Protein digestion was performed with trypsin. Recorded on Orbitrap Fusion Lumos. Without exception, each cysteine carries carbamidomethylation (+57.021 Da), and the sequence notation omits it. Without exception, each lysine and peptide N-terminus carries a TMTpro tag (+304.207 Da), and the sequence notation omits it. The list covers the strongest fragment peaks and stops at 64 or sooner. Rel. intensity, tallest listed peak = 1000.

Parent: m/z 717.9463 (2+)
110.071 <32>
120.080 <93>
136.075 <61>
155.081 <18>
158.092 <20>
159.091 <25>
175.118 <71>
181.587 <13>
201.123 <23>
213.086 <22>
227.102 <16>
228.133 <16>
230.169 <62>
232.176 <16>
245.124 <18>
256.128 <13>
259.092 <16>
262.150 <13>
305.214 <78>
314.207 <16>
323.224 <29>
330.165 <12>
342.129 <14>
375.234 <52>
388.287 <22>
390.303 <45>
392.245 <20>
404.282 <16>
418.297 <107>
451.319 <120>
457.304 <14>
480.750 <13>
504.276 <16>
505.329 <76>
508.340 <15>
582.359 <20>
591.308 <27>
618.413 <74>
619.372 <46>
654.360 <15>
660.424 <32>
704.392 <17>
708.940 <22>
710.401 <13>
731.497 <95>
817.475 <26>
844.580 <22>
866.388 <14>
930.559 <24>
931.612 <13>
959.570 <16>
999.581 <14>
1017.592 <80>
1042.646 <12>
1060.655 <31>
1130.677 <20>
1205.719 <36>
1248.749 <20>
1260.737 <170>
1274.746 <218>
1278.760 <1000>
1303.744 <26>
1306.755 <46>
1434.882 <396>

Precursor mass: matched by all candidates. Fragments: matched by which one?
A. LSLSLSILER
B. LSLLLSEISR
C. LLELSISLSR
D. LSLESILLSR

LSLLLSEISR, choice B. Looking at matched b and y ions, we get 7 for A, 16 for B, 7 for C and 10 for D.

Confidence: 0.99
Fragment assignments: parent at 1434.882, b1 at 418.297, b4 at 731.497, y9 at 1017.592, whole tag at 305.214, b2 at 505.329, b3 at 618.413, y1 at 175.118, y3 at 375.234, a1 at 390.303, b7 at 1060.655, y5 at 591.308, y7 at 817.475, y8 at 930.559, parent-H2O²⁺ at 708.940, b5 at 844.580, y1-NH3 at 158.092, y2-NH3 at 245.124, y6 at 704.392, y4 at 504.276, internal SLL at 314.207, y9-H2O at 999.581, b6 at 931.612, y2 at 262.150, internal LSE at 330.165, b7-H2O at 1042.646